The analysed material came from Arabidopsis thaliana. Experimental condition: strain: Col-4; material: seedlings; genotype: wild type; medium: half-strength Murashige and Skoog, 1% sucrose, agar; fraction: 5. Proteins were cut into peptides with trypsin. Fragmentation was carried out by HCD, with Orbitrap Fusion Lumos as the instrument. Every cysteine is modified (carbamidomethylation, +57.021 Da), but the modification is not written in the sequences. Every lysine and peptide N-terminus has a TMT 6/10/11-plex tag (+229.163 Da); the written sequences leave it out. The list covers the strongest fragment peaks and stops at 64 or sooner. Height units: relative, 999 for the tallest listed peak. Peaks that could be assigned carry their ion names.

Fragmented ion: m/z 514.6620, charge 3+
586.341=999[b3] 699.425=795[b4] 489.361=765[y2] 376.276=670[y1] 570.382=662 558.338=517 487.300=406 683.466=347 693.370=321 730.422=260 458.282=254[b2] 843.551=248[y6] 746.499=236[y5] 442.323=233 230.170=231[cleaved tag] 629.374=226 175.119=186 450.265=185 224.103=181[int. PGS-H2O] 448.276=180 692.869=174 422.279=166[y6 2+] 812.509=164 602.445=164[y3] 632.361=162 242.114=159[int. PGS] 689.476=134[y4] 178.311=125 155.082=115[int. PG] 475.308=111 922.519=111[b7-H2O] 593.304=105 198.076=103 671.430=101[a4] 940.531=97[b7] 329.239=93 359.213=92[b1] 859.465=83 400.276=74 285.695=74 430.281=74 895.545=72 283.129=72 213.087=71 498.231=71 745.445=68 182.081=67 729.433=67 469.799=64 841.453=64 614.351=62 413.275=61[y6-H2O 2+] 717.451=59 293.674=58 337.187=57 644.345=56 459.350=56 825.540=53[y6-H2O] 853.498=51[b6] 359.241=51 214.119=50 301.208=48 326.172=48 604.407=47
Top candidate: EVQLPGSLLK (60%) / EVQIPGSLLK (40%)
Leucine and isoleucine cannot be told apart here.
Observed mass: 1540.964 Da
Probable co-eluting peptide: VLQLETAAGAAIR, 3+, precursor 514.65. Ions: y1 175.119, y3 359.241, y4 430.281, b2 442.323, y5 487.300, y6 558.338, b3 570.382, y7 629.374, b4 683.466, y8 730.422, b5 812.509, y9 859.465